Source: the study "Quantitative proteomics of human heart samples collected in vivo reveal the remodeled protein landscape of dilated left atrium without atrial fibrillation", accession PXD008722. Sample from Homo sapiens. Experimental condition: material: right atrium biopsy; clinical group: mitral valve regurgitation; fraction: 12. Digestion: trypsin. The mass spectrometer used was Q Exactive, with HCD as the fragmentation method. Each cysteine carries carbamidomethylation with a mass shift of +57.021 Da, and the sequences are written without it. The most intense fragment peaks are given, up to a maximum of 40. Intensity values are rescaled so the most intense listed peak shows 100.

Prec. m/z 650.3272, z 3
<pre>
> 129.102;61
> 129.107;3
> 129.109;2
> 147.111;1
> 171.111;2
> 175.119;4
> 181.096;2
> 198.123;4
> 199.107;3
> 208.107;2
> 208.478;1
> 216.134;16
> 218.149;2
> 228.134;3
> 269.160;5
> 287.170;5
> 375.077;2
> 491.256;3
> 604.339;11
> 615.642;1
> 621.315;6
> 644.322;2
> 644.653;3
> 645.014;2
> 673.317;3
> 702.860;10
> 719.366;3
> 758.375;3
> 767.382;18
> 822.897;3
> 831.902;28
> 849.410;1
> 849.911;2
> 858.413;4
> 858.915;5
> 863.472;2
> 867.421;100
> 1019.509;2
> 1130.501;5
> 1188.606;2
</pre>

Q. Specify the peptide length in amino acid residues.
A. 17 residues in total.

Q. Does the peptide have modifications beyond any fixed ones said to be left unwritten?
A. Nope.

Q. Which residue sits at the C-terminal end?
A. R, arginine.

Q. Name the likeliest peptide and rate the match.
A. SKAEETQRSVNDLTSQR (99%)

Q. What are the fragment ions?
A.
- y_15++, 867.421
- y_14++, 831.902
- y_13++, 767.382
- b_2, 216.134
- y_5, 604.339
- y_12++, 702.860
- y_16+++, 621.315
- y_15-NH3++, 858.915
- b_3-H2O, 269.160
- b_3, 287.170
- b_2-H2O, 198.123
- y_1, 175.119
- y_15-H2O++, 858.413
- y_4, 491.256
- y_14-H2O++, 822.897
- y_6, 719.366
- b_2-NH3, 199.107
- prec-NH3+++, 644.653
- b_12++, 673.317
- y_13-H2O++, 758.375
- y_9, 1019.509
- prec-H2O+++, 644.322